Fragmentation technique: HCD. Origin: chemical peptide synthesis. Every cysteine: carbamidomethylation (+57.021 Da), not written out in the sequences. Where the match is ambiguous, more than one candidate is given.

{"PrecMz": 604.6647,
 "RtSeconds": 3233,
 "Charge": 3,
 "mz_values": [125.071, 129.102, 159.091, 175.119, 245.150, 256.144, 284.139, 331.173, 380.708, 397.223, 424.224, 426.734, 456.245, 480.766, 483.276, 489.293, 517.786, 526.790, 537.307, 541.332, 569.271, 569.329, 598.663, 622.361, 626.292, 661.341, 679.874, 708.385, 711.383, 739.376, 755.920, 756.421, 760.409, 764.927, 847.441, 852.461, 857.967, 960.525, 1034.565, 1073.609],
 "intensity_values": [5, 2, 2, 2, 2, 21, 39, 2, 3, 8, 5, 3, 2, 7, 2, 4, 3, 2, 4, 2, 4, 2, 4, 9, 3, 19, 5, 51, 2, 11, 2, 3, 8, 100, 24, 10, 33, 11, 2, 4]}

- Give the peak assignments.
  y1 +R (175.119) | y3 +KW (489.293) | y3^2+ (245.150) | y5 +GD (661.341) | y5^2+ (331.173) | y6 +V (760.409) | y6^2+ (380.708) | y7 +S (847.441) | y7^2+ (424.224) | y8 +L (960.525) | y8^2+ (480.766) | y9 +L (1073.609) | y9^2+ (537.307) | y11^2+ +GL (622.361) | y12^2+ +D (679.874) | y13^2+ +G (708.385) | y14^2+ +L (764.927) | y15^2+ +W (857.967) | b2 +PW (284.139) | b3 +L (397.223) | b5 +GD (569.271) | b6 +G (626.292) | b7 +L (739.376) | b8 +L (852.461) | y14-H2O^2+ (755.920) | y14-NH3^2+ (756.421) | b10-H2O (1034.565) | a2 (256.144) | a7 (711.383) | precursor-H2O^3+ (598.663) | immonium W (159.091)

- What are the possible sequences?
  PWLGDGLLLSVGDKWR
Confidence: 99%

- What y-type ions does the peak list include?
  y1, y3, y5, y6, y7, y8, y9, y11, y12, y13, y14 and y15.

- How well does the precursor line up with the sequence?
  m/z (calc) = 604.6649; error = -0.4 ppm.

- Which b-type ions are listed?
  b2, b3, b5, b6, b7 and b8.